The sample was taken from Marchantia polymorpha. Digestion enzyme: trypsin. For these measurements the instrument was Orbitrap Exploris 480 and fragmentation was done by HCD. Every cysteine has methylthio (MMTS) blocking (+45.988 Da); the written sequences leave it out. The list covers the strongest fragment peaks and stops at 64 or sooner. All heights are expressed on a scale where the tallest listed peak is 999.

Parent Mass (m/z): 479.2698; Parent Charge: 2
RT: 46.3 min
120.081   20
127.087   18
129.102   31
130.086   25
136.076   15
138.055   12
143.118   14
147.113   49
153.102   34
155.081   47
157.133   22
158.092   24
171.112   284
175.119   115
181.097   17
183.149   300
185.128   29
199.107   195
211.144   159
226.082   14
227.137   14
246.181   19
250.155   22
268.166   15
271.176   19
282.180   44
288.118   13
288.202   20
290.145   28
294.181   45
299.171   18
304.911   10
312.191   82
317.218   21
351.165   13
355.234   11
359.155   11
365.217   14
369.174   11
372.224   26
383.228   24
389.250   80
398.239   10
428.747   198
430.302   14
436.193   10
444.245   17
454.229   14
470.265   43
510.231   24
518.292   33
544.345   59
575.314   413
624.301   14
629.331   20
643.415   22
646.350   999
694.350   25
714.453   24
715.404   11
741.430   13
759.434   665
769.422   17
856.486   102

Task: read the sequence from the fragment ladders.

The 2+ precursor at m/z 479.2698 corresponds to a neutral mass of 956.525 Da.

y ladder, starting at 19.018 for water plus a proton, read from the C-terminus:
y1 175.119: +156.101 = R
y2 288.202: +113.083 = L/I
y3 389.250: +101.048 = T
y4 518.292: +129.042 = E
y5 575.314: +57.022 = G
y6 646.350: +71.036 = A
y7 759.434: +113.084 = L/I
y8 856.486: +97.052 = P
Interval from the last y ion to the full peptide (MH+): 101.05 = T

b ladder as read from the N-terminus, with a proton (1.007) as the base:
b2 199.107: +198.100 = a gap, perhaps P + T
b3 312.191: +113.084 = L/I
b4 383.228: +71.037 = A

TPLAGETLR is the matched peptide, and its calculated mass is 956.529 Da. The ladders do not distinguish L from I.

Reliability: 0.99
Interpreted peaks: 157.133 internal-LA-CO, 158.092 y1-NH3, 171.112 a2, 175.119 y1, 181.097 b2-H2O, 183.149 internal-PL-CO, 185.128 internal-LA, 199.107 b2, 211.144 internal-PL, 271.176 y2-NH3, 282.180 internal-PLA, 288.118 internal-GET, 288.202 y2, 294.181 b3-H2O, 312.191 b3, 355.234 a4, 359.155 internal-AGET, 365.217 b4-H2O, 372.224 y3-NH3, 383.228 b4, 389.250 y3, 428.747 y8^2, 470.265 precursor-H2O^2, 518.292 y4, 575.314 y5, 646.350 y6, 741.430 y7-H2O, 759.434 y7, 856.486 y8